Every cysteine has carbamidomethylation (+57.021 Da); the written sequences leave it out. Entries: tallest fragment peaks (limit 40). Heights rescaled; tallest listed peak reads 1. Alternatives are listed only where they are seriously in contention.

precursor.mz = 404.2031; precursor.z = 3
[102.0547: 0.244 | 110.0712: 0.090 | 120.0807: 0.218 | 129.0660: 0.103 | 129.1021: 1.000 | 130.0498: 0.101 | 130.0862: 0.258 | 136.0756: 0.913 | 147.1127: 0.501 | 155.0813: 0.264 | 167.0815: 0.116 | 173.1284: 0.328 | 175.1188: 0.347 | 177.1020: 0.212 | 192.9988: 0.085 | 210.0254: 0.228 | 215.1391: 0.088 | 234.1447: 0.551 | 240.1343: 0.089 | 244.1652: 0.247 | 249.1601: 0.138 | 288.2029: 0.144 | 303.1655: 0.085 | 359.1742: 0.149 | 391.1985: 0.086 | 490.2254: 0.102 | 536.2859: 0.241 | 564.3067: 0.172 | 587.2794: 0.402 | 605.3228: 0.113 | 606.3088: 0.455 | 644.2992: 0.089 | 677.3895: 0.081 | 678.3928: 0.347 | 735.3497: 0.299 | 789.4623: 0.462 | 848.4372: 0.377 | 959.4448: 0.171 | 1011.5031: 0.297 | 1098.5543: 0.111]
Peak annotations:
* 147.11 = y1+
* 234.14 = y2+
* 606.31 = y5+
* 735.35 = y6+
* 848.44 = y7+
* 1011.50 = y8+
* 129.10 = y1-H2O+
* 130.09 = y1-NH3+
* 359.17 = y6-H2O++
* 587.28 = b5-H2O+
* 959.44 = b8-H2O+
* 102.05 = immonium E
* 136.08 = immonium Y
First choice: QAYIEKEDSK
Confidence: near certain, 99%
Formula: C52H83N13O20
Monoisotopic mass: 1209.5877 Da
Precursor mass error: -0.2 ppm
Intensity explained: 55%
Bond coverage: 6 of 9
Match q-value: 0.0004
Neutral mass: 1209.587 Da

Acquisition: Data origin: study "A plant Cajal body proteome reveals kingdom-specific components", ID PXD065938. The material is from Nicotiana benthamiana. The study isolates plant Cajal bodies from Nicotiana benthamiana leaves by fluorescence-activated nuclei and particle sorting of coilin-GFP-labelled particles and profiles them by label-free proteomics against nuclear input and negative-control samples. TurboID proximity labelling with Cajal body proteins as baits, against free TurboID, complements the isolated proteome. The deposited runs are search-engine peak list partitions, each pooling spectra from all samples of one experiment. Sample details: material: leaf nuclear fractions and isolated Cajal bodies; extract: fluorescence-activated sorted nuclei and particles, crosslink reversed; method: label-free, Orbitrap Exploris 480, top20 HCD; pooled peak list. Digested with trypsin. Fragment m/z values are singly charged equivalents where a charge could be assigned, and as recorded otherwise.